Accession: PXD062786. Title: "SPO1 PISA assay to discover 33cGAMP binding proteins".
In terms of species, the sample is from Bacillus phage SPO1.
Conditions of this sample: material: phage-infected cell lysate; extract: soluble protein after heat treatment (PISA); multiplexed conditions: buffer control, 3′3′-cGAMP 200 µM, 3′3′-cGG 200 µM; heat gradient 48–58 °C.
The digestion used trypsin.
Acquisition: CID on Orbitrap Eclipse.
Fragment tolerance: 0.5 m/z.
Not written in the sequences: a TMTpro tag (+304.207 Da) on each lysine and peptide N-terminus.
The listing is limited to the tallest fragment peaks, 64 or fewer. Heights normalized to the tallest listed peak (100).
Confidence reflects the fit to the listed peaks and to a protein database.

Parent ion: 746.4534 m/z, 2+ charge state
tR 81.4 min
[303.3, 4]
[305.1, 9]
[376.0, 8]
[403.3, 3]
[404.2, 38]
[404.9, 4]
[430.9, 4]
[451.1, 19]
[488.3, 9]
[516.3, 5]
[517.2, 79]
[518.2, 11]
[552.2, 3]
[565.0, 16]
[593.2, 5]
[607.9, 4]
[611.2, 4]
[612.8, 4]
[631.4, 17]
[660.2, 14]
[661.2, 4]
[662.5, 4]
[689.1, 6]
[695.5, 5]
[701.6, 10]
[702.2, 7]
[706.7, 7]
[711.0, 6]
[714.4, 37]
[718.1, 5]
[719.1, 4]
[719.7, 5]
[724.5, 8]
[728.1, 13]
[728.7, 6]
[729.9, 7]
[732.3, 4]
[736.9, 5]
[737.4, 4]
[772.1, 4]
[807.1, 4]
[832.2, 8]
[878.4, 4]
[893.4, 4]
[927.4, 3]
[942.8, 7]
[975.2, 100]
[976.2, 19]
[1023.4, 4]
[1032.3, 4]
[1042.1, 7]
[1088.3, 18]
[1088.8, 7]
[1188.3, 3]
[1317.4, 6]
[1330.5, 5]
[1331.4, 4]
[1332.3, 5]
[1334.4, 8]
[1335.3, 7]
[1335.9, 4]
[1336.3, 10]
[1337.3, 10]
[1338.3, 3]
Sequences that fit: {"VIPPTDNK": "95%"}
Elemental formula: C55[13C]14H116N12[15N]4O19
Monoisotopic mass: 1490.8954 Da
Precursor mass error: -2.1 ppm
Intensity explained: 50%
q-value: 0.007
Measured neutral mass: 1490.892 Da
Explained peaks: {"376.0": "a1", "404.2": "b1", "451.1": "y1", "488.3": "y6++", "517.2": "b2", "518.2": "b2 isotope", "565.0": "y2", "737.4": "p-H2O++", "878.4": "y5", "927.4": "b6", "975.2": "y6", "976.2": "y6 isotope", "1023.4": "b7-H2O", "1088.3": "y7"}